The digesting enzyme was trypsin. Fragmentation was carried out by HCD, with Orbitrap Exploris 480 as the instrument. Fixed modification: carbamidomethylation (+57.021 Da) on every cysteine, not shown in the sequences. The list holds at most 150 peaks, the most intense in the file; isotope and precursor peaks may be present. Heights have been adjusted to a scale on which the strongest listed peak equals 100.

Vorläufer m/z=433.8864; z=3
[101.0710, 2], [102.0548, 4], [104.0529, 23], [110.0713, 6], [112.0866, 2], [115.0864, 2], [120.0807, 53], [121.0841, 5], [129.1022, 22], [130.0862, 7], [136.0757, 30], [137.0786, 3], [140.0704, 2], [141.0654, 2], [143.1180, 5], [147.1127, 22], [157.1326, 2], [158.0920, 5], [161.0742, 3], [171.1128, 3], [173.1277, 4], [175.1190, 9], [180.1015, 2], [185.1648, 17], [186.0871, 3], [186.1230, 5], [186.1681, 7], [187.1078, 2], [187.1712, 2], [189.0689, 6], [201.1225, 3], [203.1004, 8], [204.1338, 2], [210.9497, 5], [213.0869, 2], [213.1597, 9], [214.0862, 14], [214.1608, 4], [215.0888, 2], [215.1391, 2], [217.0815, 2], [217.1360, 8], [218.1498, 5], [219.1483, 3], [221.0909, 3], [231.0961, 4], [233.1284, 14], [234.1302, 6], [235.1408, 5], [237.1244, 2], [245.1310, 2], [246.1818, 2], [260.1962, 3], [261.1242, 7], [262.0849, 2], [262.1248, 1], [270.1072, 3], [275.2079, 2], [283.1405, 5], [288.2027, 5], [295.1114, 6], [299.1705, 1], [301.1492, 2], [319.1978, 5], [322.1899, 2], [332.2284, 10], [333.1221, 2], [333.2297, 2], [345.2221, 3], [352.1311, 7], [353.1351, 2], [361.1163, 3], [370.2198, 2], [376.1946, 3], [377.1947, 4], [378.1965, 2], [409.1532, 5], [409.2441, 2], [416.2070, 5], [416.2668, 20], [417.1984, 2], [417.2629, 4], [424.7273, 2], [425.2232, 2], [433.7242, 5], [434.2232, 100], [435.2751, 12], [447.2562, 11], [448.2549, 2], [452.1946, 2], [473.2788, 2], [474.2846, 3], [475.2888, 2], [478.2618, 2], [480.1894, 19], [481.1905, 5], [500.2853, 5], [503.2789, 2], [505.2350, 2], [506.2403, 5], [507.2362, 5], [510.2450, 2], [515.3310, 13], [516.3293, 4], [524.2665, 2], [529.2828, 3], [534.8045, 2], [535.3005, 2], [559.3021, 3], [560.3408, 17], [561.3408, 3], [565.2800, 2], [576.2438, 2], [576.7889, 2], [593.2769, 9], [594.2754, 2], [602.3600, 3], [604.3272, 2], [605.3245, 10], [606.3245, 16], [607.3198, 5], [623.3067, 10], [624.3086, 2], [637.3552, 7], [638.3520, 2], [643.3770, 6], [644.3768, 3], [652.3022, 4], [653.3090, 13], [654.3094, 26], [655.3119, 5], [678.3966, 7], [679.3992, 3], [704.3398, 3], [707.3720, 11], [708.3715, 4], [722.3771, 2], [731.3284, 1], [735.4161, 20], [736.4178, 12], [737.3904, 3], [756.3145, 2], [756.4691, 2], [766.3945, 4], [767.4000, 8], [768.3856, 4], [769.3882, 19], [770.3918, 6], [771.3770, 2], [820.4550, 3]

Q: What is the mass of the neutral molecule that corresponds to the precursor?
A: 1298.637 Da, found by subtracting 1.00728 from the m/z and multiplying the difference by 3.

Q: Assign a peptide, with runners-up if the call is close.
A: FM[Oxidation]NAIM[Oxidation]LDGKK - 99%

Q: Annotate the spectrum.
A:
* 104.0529 = imm(M)
* 120.0807 = imm(F)
* 121.0841 = imm(F) iso1
* 129.1022 = y(1)-18
* 130.0862 = y(1)-17
* 147.1127 = y(1)
* 275.2079 = y(2)
* 295.1114 = b(2)
* 299.1705 = internal-NAI
* 301.1492 = internal-DGK
* 332.2284 = y(3)
* 333.1221 = internal-M[Oxidation]NA
* 333.2297 = y(3) iso1
* 409.1532 = b(3)
* 447.2562 = y(4)
* 452.1946 = a(4)
* 480.1894 = b(4)
* 481.1905 = b(4) iso1
* 503.2789 = y(9)^2+
* 560.3408 = y(5)
* 561.3408 = y(5) iso1
* 565.2800 = a(5)
* 576.2438 = b(5)-17
* 576.7889 = y(10)^2+
* 593.2769 = b(5)
* 594.2754 = b(5) iso1
* 643.3770 = y(6)-64
* 644.3768 = y(6)-64 iso1
* 707.3720 = y(6)
* 708.3715 = y(6) iso1
* 820.4550 = y(7)

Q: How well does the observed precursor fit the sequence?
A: +0.8 ppm, based on a calculated m/z of 433.8860.